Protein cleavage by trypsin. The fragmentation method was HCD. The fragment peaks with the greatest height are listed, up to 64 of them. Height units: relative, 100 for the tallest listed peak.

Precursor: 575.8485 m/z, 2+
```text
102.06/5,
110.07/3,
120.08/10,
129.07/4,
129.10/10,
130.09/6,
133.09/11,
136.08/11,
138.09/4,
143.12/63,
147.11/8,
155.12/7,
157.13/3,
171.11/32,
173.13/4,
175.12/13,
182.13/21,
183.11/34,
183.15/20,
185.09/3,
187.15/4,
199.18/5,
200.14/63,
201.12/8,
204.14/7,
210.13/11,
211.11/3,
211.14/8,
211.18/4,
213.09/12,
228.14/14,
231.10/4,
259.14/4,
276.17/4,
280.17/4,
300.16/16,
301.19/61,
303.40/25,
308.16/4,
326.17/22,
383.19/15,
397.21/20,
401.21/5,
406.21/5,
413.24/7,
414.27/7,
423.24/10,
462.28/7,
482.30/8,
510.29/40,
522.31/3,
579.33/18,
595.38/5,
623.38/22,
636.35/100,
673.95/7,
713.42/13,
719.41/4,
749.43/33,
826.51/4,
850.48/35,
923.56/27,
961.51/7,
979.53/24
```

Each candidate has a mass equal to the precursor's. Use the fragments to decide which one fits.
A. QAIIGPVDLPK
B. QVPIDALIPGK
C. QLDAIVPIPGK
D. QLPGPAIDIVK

Answer: B, QVPIDALIPGK.

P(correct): 0.99
Ion assignments: 129.10 -> y1-18; 130.09 -> y1-17; 147.11 -> y1; 200.14 -> a2; 204.14 -> y2; 210.13 -> b2-18; 211.11 -> b2-17; 228.14 -> b2; 300.16 -> internal IDA; 301.19 -> y3; 308.16 -> b3-17; 326.17 -> internal PID; 397.21 -> internal PIDA; 413.24 -> internal IDAL; 414.27 -> y4; 462.28 -> y9^2+; 510.29 -> internal PIDAL; 623.38 -> internal PIDALI; 713.42 -> y7; 719.41 -> b7-18; 826.51 -> y8; 923.56 -> y9